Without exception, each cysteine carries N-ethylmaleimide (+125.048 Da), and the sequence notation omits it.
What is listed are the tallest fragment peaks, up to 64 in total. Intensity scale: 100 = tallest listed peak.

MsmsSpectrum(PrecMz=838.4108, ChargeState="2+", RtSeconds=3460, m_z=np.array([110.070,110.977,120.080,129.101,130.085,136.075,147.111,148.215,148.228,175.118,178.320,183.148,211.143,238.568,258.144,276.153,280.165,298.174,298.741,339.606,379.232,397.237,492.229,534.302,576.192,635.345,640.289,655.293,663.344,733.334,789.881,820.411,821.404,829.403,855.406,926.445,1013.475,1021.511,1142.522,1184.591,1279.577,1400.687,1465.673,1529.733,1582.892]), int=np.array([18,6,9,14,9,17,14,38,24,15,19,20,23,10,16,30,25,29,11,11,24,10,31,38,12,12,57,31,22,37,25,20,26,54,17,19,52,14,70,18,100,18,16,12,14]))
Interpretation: PLSVHESASLYSEEK, probability 99%
Molecular formula: C73H114N18O27 | Monoisotopic mass: 1674.8101 Da | Precursor mass error: -1.8 ppm | Intensity explained: 83% | Observed mass: 1674.807 Da
Peak annotations: y11 = 1279.577, y10 = 1142.522, y11++ = 640.289, parent-H2O++ = 829.403, y9 = 1013.475, b5 = 534.302, y13++ = 733.334, y4 = 492.229, y5 = 655.293, y2 = 276.153, b3 = 298.174, b8 = 821.404, b3-H2O = 280.165, y14++ = 789.881, b4-H2O = 379.232, b2 = 211.143, b6 = 663.344, a2 = 183.148, y8 = 926.445, b11 = 1184.591, b13 = 1400.687, imm(H) = 110.070, imm(Y) = 136.075, y7 = 855.406, y2-H2O = 258.144, y13 = 1465.673, b10 = 1021.511, y1 = 147.111, y1-H2O = 129.101, b14 = 1529.733, a6 = 635.345, b4 = 397.237, y1-NH3 = 130.085

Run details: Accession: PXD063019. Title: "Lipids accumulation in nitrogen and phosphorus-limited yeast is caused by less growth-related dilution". Species listed for the study: Yarrowia lipolytica and Rhodotorula toruloides. Experimental condition: strain: IFO0880; material: cells; method: label-free data-dependent acquisition, Orbitrap Fusion Lumos. Digestion enzyme: trypsin. Spectra were acquired by HCD fragmentation.